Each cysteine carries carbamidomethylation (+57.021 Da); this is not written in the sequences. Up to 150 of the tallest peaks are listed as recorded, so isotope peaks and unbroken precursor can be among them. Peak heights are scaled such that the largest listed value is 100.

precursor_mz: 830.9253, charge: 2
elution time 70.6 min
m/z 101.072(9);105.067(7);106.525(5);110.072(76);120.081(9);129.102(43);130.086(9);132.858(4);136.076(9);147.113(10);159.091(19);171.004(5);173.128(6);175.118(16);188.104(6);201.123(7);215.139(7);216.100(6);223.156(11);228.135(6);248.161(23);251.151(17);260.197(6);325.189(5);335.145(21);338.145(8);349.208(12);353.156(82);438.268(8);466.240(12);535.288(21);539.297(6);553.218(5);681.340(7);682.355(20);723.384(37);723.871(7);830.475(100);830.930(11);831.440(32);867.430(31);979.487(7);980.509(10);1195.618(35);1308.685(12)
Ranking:
1. SQHINTLGQFWTTK (99%)
PTMs: none | Precursor error: -0.5 ppm | Share of listed intensity explained: 70% | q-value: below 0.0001 | Species: Homo sapiens | Neutral mass: 1659.836 Da | Residues the ladder does not order: S1-Q2, N5-T6, G8-Q9
Peaks accounted for: imm Q 101.072, imm H 110.072, imm F 120.081, y1-H2O 129.102, y1-NH3 130.086, y1 147.113, imm W 159.091, a2 188.104, int(TL) 215.139, b2 216.100, int(HI-CO) 223.156, int(IN) 228.135, y2 248.161, int(HI) 251.151, b3-H2O 335.145, y3 349.208, b3 353.156, b4 466.240, y4 535.288, b6 681.340, y5 682.355, y12^2 723.384, precursor^2 830.930, y7 867.430, b9 979.487, y8 980.509, y10 1195.618, y11 1308.685

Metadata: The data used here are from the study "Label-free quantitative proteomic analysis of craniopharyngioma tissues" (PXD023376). Species of origin: Homo sapiens. Sample conditions: material: tumor tissue; clinical group: papillary craniopharyngioma. The digesting enzyme was trypsin. Run on Q Exactive Plus, fragmented with HCD.